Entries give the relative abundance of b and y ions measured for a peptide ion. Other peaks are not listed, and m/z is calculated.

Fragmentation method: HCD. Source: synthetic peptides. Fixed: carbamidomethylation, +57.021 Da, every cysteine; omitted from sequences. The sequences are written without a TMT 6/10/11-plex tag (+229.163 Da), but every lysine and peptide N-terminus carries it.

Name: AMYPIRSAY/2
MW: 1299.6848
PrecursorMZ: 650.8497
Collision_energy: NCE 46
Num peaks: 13
182.081 13 y1
253.118 3 y2
301.207 50 b1
432.248 85 b2
481.278 4 b6^2
496.251 5 y4
595.311 100 b3
609.336 1 y5
692.364 4 b4
706.388 11 y6
805.448 5 b5
869.452 3 y7
1000.492 2 y8

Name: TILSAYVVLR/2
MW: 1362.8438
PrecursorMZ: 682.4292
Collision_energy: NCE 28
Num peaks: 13
175.119 100 y1
331.218 50 b1
444.302 42 b2
557.386 40 b3
644.418 20 b4
715.455 19 b5
807.472 40 y7
878.518 27 b6
920.556 40 y8
977.587 34 b7
1033.641 43 y9
1076.655 27 b8
1189.739 40 b9

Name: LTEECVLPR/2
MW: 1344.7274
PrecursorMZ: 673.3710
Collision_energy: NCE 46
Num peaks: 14
175.119 66 y1
272.172 60 y2
343.254 46 b1
385.256 13 y3
444.302 29 b2
484.324 9 y4
573.345 71 b3
644.355 26 y5
702.387 100 b4
773.397 16 y6
862.418 55 b5
902.440 6 y7
961.486 5 b6
1003.488 9 y8

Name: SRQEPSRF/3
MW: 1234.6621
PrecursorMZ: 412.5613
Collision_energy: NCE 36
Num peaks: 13
166.086 13 y1
237.155 9 b2^2
253.640 10 y4^2
301.185 8 b3^2
322.187 5 y2
365.706 35 b4^2
409.219 20 y3
414.232 11 b5^2
457.748 21 b6^2
473.303 29 b2
506.272 100 y4
635.315 12 y5
763.373 6 y6

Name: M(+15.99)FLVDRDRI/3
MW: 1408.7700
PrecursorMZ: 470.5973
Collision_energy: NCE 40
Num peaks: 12
280.169 100 y4^2
288.203 10 y2
337.683 2 y5^2
377.206 6 b1
387.217 2 y6^2
403.230 3 y3
443.759 2 y7^2
517.293 6 y8^2
524.274 6 b2
559.331 3 y4
637.358 1 b3
674.358 1 y5

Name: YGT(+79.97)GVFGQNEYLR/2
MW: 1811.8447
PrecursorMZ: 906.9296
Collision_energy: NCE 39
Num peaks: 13
175.119 100 y1
288.203 11 y2
393.234 59 b1
450.255 32 b2
451.266 53 y3
580.309 13 y4
694.352 8 y5
787.359 10 b5
822.410 6 y6
879.432 22 y7
1026.500 21 y8
1125.569 7 y9
1182.590 33 y10